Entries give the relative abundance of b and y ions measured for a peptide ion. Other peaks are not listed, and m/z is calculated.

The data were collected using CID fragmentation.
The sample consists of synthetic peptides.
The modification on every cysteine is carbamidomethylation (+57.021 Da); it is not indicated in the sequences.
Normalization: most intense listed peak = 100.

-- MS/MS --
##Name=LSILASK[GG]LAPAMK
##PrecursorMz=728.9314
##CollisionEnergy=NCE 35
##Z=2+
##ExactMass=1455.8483
m/z	Abund	assignment
278.153	5	y2
314.207	4	b3
349.190	4	y3
427.292	7	b4
446.243	100	y4
470.795	2	b8^2+
480.271	6	y8^2+
498.329	3	b5
517.280	32	y5
554.840	3	b10^2+
572.331	10	y10^2+
585.361	6	b6
590.358	2	b11^2+
628.873	11	y11^2+
630.364	19	y6
655.879	6	b12^2+
672.389	28	y12^2+
827.499	9	b7
872.502	8	y7
940.583	19	b8
959.534	24	y8
1011.620	77	b9
1030.571	27	y9
1108.672	2	b10
1143.655	7	y10
1179.710	4	b11
1310.750	8	b12

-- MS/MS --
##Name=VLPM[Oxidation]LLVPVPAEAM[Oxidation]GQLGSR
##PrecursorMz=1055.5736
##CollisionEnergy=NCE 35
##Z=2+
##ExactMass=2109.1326
m/z	Abund	assignment
570.332	9	b5
683.416	14	b6
764.372	1	y7
782.484	37	b7
835.409	1	y8
949.497	47	y18^2+
964.452	2	y9
978.606	9	b9
1132.542	18	y11
1231.610	1	y12
1328.663	100	y13
1427.731	15	y14
1540.815	3	y15

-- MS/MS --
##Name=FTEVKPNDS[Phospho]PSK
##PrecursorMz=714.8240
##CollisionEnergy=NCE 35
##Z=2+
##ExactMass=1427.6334
m/z	Abund	assignment
234.145	2	y2
249.123	11	b2
331.198	23	y3
378.166	28	b3
477.234	46	b4
498.196	34	y4
526.245	7	y9^2+
590.766	10	y10^2+
598.255	7	b10^2+
605.329	8	b5
613.223	4	y5
641.290	16	y11^2+
702.382	1	b6
727.266	12	y6
816.425	5	b7
824.319	100	y7
931.452	45	b8
952.414	28	y8
1051.482	22	y9
1098.450	4	b9
1180.525	2	y10
1282.535	2	b11

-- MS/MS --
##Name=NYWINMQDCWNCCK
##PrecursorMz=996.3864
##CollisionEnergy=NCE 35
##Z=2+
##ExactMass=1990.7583
m/z	Abund	assignment
307.143	3	y2
464.193	51	b3
467.174	13	y3
577.277	19	b4
581.217	26	y4
691.320	6	b5
708.252	4	y10^2+
764.794	3	y11^2+
767.296	18	y5
822.360	21	b6
857.833	93	y12^2+
927.327	30	y6
939.365	12	y13^2+
950.419	11	b7
1042.354	47	y7
1065.446	10	b8
1170.412	48	y8
1225.476	5	b9
1301.453	37	y9
1411.556	11	b10
1415.496	100	y10
1525.599	9	b11
1528.580	38	y11
1685.629	4	b12
1714.659	6	y12
1845.660	3	b13

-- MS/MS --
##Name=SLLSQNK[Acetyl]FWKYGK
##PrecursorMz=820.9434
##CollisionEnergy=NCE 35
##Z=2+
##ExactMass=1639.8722
m/z	Abund	assignment
314.207	5	b3
367.198	29	y3
401.239	5	b4
407.227	3	b7^2+
414.724	1	y6^2+
495.293	17	y4
499.777	1	y7^2+
529.298	5	b5
556.798	1	y8^2+
620.827	7	y9^2+
637.848	8	b10^2+
643.341	4	b6
664.343	45	y10^2+
681.372	30	y5
719.380	3	b11^2+
720.885	100	y11^2+
747.891	9	b12^2+
777.427	33	y12^2+
813.446	94	b7
828.440	13	y6
960.515	11	b8
998.546	8	y7
1112.589	37	y8
1146.594	7	b9
1240.647	11	y9
1274.689	8	b10
1327.679	20	y10
1437.753	14	b11
1440.763	3	y11
1494.774	8	b12

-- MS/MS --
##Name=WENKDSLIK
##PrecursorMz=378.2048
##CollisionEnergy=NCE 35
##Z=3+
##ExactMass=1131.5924
m/z	Abund	assignment
130.602	3	y2^2+
147.113	45	y1
187.144	5	y3^2+
230.660	6	y4^2+
260.197	47	y2
279.637	13	b4^2+
288.174	11	y5^2+
316.129	36	b2
337.151	38	b5^2+
352.221	7	y6^2+
373.281	17	y3
409.243	100	y7^2+
430.172	3	b3
437.209	21	b7^2+
460.313	44	y4
473.764	37	y8^2+
493.751	57	b8^2+
558.267	4	b4
575.340	28	y5
673.294	4	b5
703.435	3	y6
760.326	1	b6
873.410	5	b7

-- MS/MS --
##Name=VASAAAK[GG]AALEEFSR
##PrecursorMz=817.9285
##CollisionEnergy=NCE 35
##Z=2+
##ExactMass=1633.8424
m/z	Abund	assignment
258.145	2	b3
262.151	8	y2
329.182	4	b4
357.201	2	b7^2+
400.219	8	b5
409.219	20	y3
426.217	4	y7^2+
428.238	3	b9^2+
471.256	10	b6
484.780	4	b10^2+
538.262	39	y4
549.301	3	b11^2+
582.804	5	y9^2+
613.822	10	b12^2+
618.323	11	y10^2+
653.841	17	y11^2+
667.305	58	y5
687.357	11	b13^2+
689.360	15	y12^2+
713.394	38	b7
730.873	9	b14^2+
732.876	39	y13^2+
768.394	9	y14^2+
780.389	71	y6
784.431	30	b8
851.426	66	y7
855.468	24	b9
922.463	100	y8
968.552	33	b10
1097.595	21	b11
1164.601	44	y9
1226.638	13	b12
1235.638	35	y10
1306.675	16	y11
1373.706	14	b13
1377.712	2	y12
1460.738	5	b14
1464.744	2	y13

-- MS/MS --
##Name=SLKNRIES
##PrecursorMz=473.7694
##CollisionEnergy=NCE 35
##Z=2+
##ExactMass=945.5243
m/z	Abund	assignment
201.123	12	b2
235.092	2	y2
300.185	4	b5^2+
329.218	2	b3
348.177	2	y3
356.727	8	b6^2+
373.711	100	y6^2+
421.248	90	b7^2+
430.253	31	y7^2+
443.261	4	b4
504.278	7	y4
599.362	7	b5
618.321	63	y5
712.446	14	b6
746.416	42	y6
841.489	2	b7

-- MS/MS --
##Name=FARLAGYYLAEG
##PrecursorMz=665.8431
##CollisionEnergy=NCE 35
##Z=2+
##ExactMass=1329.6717
m/z	Abund	assignment
205.082	2	y2
276.119	5	y3
375.214	2	b3
389.203	4	y4
471.745	4	b8^2+
488.298	3	b4
528.287	18	b9^2+
552.266	15	y5
556.790	2	y10^2+
559.335	9	b5
563.806	21	b10^2+
592.309	11	y11^2+
616.357	3	b6
628.327	100	b11^2+
715.330	1	y6
772.351	3	y7
779.420	23	b7
843.388	2	y8
942.483	16	b8
956.472	2	y9
1055.567	28	b9
1126.604	34	b10

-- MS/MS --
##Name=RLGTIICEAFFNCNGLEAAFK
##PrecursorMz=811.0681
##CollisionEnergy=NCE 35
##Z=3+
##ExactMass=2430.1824
m/z	Abund	assignment
271.176	2	b5^2+
294.181	23	y2
339.695	3	y6^2+
365.218	20	y3
425.227	3	y8^2+
428.262	3	b4
436.255	31	y4
472.255	5	b8^2+
505.242	11	y9^2+
507.774	21	b9^2+
541.346	8	b5
562.264	25	y10^2+
565.298	38	y5
581.308	43	b10^2+
635.798	64	y11^2+
654.430	57	b6
678.382	18	y6
709.332	51	y12^2+
711.864	39	b12^2+
735.404	39	y7
744.851	13	y13^2+
791.879	33	b13^2+
814.460	3	b7
848.900	15	b14^2+
849.446	56	y8
877.411	18	b15^2+
889.387	18	y15^2+
933.953	13	b16^2+
943.503	15	b8
945.929	10	y16^2+
998.474	64	b17^2+
1002.471	7	y17^2+
1009.477	61	y9
1014.540	49	b9
1033.993	52	b18^2+
1052.995	18	y18^2+
1069.511	100	b19^2+
1081.506	3	y19^2+
1123.520	84	y10
1138.048	7	y20^2+
1143.046	56	b20^2+
1161.609	49	b10
1270.589	41	y11
1308.677	20	b11
1417.657	11	y12
1422.720	5	b12

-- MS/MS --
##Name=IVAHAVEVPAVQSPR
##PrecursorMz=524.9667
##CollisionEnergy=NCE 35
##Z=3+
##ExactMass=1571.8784
m/z	Abund	assignment
272.172	1	y2
293.669	2	y5^2+
359.204	8	y3
360.706	3	b7^2+
377.714	100	y7^2+
410.240	11	b8^2+
427.248	4	y8^2+
458.766	8	b9^2+
487.262	15	y4
494.285	8	b10^2+
543.819	8	b11^2+
586.331	7	y5
607.848	7	b12^2+
651.364	2	b13^2+
657.368	5	y6
680.870	1	y13^2+
720.404	7	b7
754.421	19	y7
819.472	40	b8
987.562	4	b10

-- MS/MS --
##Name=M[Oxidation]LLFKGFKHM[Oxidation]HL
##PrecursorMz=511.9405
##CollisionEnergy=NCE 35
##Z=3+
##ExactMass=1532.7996
m/z	Abund	assignment
261.127	3	b2
277.131	2	y4^2+
374.211	4	b3
416.196	1	y3
443.224	2	y7^2+
491.283	100	b8^2+
553.255	3	y4
580.805	12	y9^2+
633.330	2	b10^2+
637.347	33	y10^2+
693.889	6	y11^2+
701.860	10	b11^2+

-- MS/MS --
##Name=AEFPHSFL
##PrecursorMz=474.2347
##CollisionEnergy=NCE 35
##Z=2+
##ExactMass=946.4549
m/z	Abund	assignment
201.087	43	b2
348.155	12	b3
374.195	25	y6^2+
408.687	6	b7^2+
438.716	3	y7^2+
445.208	3	b4
503.261	6	y4
582.267	4	b5
600.314	35	y5
669.299	1	b6
747.382	100	y6
816.367	12	b7
876.425	2	y7